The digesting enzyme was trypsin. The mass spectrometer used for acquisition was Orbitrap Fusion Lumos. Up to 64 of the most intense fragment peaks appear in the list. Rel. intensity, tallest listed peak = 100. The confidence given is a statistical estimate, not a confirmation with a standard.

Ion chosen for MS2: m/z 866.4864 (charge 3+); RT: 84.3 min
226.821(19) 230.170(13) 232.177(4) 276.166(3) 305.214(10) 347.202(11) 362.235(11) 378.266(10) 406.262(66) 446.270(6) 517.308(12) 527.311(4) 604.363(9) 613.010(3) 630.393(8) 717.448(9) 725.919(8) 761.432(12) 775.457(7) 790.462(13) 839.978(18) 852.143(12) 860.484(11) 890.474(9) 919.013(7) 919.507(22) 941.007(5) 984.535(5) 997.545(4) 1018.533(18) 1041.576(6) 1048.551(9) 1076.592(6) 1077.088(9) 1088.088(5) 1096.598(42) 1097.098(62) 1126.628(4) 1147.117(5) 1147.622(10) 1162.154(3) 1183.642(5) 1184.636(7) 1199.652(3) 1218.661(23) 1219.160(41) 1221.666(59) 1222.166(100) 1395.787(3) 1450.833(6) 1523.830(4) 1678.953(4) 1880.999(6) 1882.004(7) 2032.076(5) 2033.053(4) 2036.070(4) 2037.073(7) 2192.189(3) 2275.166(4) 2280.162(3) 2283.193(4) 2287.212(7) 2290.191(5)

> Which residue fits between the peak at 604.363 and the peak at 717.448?
Between the peaks lies a gap of 113.085, matching leucine or isoleucine (L/I), for which the residue mass is 113.084.

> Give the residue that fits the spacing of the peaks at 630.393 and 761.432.
Observed difference: 131.039. Matching residue: methionine (M). Residue mass: 131.040.

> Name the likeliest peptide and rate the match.
1. [+304.2071]-TPTISDEVK[+304.2071]QEMLAVATR (prob. 99%)

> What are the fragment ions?
406.262 b(1) | 1097.098 y(17)^2+ M+1 | 1096.598 y(17)^2+ | 919.507 b(6) | 839.978 y(12)^2+ | 1018.533 y(9) | 790.462 b(9)^2+ | 517.308 y(5) | 761.432 y(7) | 860.484 prec-18^3+ | 347.202 y(3) | 305.214 intact tag | 1147.622 b(8) | 378.266 a(1) | 1048.551 b(7) | 604.363 b(3) | 1077.088 b(14)^2+ M+1 | 890.474 y(8) | 717.448 b(4) | 630.393 y(6) | 725.919 y(10)^2+ | 919.013 b(11)^2+ | 1882.004 y(14) M+1 | 775.457 y(11)^2+ | 446.270 y(4) | 1076.592 b(14)^2+ | 1880.999 y(14) | 1450.833 y(10) | 941.007 y(14)^2+ | 984.535 b(12)^2+ | 1088.088 y(17)-17^2+ | 997.545 y(15)^2+ | 1678.953 y(12) | 276.166 y(2) | 2192.189 y(17)

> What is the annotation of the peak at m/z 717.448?
m/z 717.448 is assigned as b(4), that is, the first 4 residues (TPTI), charge 1+.